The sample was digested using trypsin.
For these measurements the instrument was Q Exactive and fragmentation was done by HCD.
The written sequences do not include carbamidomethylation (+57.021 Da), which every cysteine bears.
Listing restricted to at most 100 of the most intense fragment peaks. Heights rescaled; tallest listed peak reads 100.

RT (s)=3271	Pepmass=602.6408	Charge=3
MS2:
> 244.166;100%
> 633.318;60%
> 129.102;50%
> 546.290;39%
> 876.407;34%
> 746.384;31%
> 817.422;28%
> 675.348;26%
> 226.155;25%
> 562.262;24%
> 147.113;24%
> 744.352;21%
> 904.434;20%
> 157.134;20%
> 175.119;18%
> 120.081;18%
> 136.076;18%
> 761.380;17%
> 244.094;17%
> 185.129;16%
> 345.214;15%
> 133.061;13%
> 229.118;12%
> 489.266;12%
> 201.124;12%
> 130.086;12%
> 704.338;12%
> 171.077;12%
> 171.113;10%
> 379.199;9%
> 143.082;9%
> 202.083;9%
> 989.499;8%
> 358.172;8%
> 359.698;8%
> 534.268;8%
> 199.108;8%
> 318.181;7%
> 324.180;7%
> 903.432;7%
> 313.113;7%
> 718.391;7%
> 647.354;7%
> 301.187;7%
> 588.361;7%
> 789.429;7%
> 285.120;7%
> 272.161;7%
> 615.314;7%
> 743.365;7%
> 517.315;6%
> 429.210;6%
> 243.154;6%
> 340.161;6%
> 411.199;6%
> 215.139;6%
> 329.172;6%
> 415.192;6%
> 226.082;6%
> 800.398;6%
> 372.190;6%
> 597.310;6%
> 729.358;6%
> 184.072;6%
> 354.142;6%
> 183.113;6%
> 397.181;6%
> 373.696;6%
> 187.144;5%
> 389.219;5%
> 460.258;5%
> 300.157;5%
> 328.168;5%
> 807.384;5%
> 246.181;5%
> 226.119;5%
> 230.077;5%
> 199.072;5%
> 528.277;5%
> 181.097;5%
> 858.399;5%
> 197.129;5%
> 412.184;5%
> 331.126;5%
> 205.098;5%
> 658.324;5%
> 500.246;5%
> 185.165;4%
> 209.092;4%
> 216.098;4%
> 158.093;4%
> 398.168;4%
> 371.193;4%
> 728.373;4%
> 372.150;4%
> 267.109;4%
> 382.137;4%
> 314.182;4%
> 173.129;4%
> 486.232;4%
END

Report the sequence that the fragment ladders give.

The precursor has m/z 602.6408 and charge 3+, which gives a neutral mass of 1804.901 Da.

y-ion ladder, read starting at the C-terminus, from H2O plus a proton (19.018):
y1 147.113: +128.095 = K
y2 244.166: +97.053 = P
y3 345.214: +101.048 = T
y5 489.266: +144.052 = a mass that would fit G + S
y6 546.290: +57.024 = G
y7 633.318: +87.028 = S
y8 761.380: +128.062 = Q
y9 876.407: +115.027 = D
y10 989.499: +113.092 = L/I
Last y ion to MH+: 816.41 = an open gap

b series, N-terminal residue first, counted from a proton (1.007):
b2 230.077: +229.070 = a mass that would fit D + N
b3 358.172: +128.095 = K
b4 415.192: +57.020 = G
b5 562.262: +147.070 = F
b6 675.348: +113.086 = L/I
b7 746.384: +71.036 = A
b8 817.422: +71.038 = A

Putting the steps together: {229.070}KGFLAALDQSG{144.052}TPK. This is not a full sequence. Each L may be isoleucine.

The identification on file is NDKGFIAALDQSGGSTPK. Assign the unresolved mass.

229.070: ND, 229.070 by calculation
144.052: GS, 144.053 by calculation
Total: 1804.896 Da calculated, 1804.901 Da from the precursor.

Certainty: 99%
Explained peaks: 244.166 y2+, 633.318 y7+, 129.102 y1-H2O+, 546.290 y6+, 876.407 y9+, 746.384 b7+, 817.422 b8+, 675.348 b6+, 226.155 y2-H2O+, 562.262 b5+, 147.113 y1+, 744.352 y8-NH3+, 157.134 internal IA-CO, 120.081 immonium F, 761.380 y8+, 244.094 internal DQ, 185.129 internal IA, 345.214 y3+, 229.118 internal LD, 489.266 y5+, 201.124 internal LD-CO, 130.086 y1-NH3+, 171.077 b3-NH3++, 171.113 internal TP-CO, 143.082 internal AA, 202.083 a2+, 989.499 y10+, 358.172 b3+, 534.268 a5+, 199.108 internal TP, 318.181 internal GFI, 313.113 internal DQS-H2O, 718.391 a7+, 647.354 a6+, 789.429 a8+, 615.314 y7-H2O+, 743.365 y8-H2O+, 340.161 b3-H2O+, 329.172 b6-H2O++, 415.192 b4+, 800.398 b8-NH3+, 372.190 y8-H2O++, 729.358 b7-NH3+, 397.181 b4-H2O+, 373.696 b7++, 389.219 internal GFIA, 300.157 internal ALD, 230.077 b2+, 528.277 y6-H2O+, 181.097 internal TP-H2O, 858.399 y9-H2O+, 331.126 internal DQS, 205.098 internal GF, 658.324 b6-NH3+, 216.098 internal QS, 398.168 b4-NH3+, 371.193 internal AALD, 728.373 b7-H2O+